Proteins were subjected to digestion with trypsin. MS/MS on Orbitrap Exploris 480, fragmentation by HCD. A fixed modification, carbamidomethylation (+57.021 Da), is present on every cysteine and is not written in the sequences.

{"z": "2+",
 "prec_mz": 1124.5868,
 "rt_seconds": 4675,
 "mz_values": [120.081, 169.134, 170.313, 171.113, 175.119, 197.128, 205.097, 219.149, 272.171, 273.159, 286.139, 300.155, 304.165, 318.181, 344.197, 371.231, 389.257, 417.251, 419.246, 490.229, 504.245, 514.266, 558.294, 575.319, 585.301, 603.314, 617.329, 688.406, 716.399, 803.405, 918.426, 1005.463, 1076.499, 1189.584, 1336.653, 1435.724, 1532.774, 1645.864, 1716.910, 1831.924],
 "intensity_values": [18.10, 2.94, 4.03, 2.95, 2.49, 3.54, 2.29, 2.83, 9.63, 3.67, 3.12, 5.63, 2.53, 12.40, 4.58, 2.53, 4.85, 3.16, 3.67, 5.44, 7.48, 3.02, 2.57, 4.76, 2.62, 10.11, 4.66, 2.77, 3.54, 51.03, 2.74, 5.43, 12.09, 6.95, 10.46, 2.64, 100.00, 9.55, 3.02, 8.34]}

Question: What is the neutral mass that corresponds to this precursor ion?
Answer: Multiplying (m/z − 1.00728) by 2 gives a neutral mass of 2247.159 Da.

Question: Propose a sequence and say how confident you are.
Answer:
1) IGFVN(+0.98)AIPVFIASDPTGEFPR	very high, 99%

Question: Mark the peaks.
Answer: 175.12 = y1+ | 272.17 = y2+ | 803.41 = y7+ | 918.43 = y8+ | 1005.46 = y9+ | 1076.50 = y10+ | 1189.58 = y11+ | 1336.65 = y12+ | 1435.72 = y13+ | 1532.77 = y14+ | 1645.86 = y15+ | 1716.91 = y16+ | 1831.92 = y17+ | 171.11 = b2+ | 318.18 = b3+ | 417.25 = b4+ | 603.31 = b6+ | 716.40 = b7+ | 514.27 = b5-H2O+ | 585.30 = b6-H2O+ | 389.26 = a4+ | 575.32 = a6+ | 688.41 = a7+ | 169.13 = PV-CO internal | 197.13 = PV internal | 205.10 = GF internal | 286.14 = VN(+0.98)A internal | 300.16 = N(+0.98)AI internal | 304.17 = GFV internal | 344.20 = PVF internal | 120.08 = imm F

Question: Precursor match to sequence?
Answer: Calc. m/z 1124.5861, error +0.7 ppm.

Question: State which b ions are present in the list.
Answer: b2, b3, b4, b6 and b7.

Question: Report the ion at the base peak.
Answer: m/z 1532.774 represents y14+, namely the last 14 residues (PVFIASDPTGEFPR), charge 1+.

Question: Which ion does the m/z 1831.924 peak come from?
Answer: m/z 1831.924 represents y17+, namely the last 17 residues (NAIPVFIASDPTGEFPR), charge 1+.